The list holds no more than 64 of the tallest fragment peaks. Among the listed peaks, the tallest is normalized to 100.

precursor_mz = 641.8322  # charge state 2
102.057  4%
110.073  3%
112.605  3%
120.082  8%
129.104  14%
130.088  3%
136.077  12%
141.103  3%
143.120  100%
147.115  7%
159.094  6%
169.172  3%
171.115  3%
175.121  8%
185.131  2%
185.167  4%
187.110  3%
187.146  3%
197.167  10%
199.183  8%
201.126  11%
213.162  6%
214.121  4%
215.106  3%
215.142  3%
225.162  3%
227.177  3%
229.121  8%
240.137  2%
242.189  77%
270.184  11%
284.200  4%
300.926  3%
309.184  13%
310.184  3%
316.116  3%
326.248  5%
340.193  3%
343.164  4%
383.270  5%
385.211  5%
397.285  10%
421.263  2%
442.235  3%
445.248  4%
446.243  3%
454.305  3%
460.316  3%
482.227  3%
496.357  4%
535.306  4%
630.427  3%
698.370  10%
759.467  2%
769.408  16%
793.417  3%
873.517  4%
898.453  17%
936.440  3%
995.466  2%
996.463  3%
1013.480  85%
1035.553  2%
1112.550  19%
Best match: (+57.02)-LVDEAYNFVR
Assignment confidence: 0.80
Other contenders: none
Measured neutral mass: 1281.650 Da
Explained peaks: a1 (143.120) | y8 (1013.480) | a2 (242.189) | y9 (1112.550) | y7 (898.453) | y6 (769.408) | imm Y (136.077) | b2 (270.184) | y5 (698.370) | y1 (175.121) | imm F (120.082) | b3 (385.211) | imm E (102.057) | y4 (535.306) | int. VD (215.106) | int. DEA (316.116) | int. VD-CO (187.110) | y8-NH3 (996.463) | b1 (171.115) | y8-H2O (995.466) | y3 (421.263)

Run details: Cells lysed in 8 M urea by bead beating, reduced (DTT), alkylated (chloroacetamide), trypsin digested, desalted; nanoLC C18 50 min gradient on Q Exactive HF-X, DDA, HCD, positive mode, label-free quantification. Sample conditions: material: bacterial cells; medium: meat simulation medium; time: exponential growth phase. The protease here was trypsin. The instrument in this experiment was Q Exactive HF-X; ions were fragmented by HCD.